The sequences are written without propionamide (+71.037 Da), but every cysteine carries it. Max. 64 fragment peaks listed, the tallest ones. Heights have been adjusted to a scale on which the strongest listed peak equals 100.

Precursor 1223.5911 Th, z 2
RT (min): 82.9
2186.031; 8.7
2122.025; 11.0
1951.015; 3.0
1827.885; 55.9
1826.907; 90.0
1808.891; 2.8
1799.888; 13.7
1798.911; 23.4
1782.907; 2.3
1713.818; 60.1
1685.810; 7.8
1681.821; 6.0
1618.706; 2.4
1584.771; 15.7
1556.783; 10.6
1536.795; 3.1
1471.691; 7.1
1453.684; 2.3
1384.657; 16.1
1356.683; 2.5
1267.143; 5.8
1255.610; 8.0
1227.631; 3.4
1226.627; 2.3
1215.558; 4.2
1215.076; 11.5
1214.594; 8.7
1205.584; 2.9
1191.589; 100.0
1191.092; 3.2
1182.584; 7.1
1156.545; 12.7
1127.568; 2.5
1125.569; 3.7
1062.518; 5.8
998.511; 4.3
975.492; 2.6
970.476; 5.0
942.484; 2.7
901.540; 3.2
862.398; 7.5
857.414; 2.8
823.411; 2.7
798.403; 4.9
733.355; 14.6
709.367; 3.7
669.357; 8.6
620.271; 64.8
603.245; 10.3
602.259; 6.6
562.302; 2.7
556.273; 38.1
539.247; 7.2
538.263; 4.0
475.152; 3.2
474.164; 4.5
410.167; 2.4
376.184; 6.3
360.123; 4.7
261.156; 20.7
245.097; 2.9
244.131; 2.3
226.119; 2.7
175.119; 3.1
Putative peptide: IREYFGGFGEVESIELPM(+15.99)DNK - high, 99%
PTMs: oxidation on M18
Chemical formula: C109H164N26O36S
Theoretical neutral mass: 2445.1522 Da
Mass error: +6.3 ppm
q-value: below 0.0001
Source protein: Heterogeneous nuclear ribonucleoprotein D0 (HNRNPD, Q14103)
Precursor neutral mass: 2445.168 Da
Identified fragments: y2-NH3 (244.131) | internal-PM(+15.99) (245.097) | y2 (261.156) | internal-PM(+15.99)D (360.123) | y3 (376.184) | internal-PM(+15.99)DN (474.164) | y5-CH4SO (556.273) | b4 (562.302) | y5-H2O (602.259) | y5-NH3 (603.245) | y5 (620.271) | y6-CH4SO (669.357) | b5 (709.367) | y6 (733.355) | y7-CH4SO (798.403) | b7 (823.411) | b15(2+) (857.414) | y7 (862.398) | a8 (942.484) | b8 (970.476) | y8 (975.492) | y9-CH4SO (998.511) | y9 (1062.518) | y10-CH4SO (1127.568) | b10 (1156.545) | prec-CH4SO(2+) (1191.589) | prec-H2O(2+) (1214.594) | prec-NH3(2+) (1215.076) | y11-CH4SO (1226.627) | y11-CH4SO M+1 (1227.631) | b11 (1255.610) | b12 (1384.657) | b13-H2O (1453.684) | b13 (1471.691) | a14 (1556.783) | b14 (1584.771) | b15 (1713.818) | a16 (1798.911) | b16-H2O (1808.891) | b16 (1826.907) | b19-CH4SO (2122.025) | b19 (2186.031)

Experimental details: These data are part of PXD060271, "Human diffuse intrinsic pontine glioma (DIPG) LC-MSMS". The specimen is from Homo sapiens. Protease used: trypsin. Mass spectrometer Q Exactive HF, fragmentation HCD.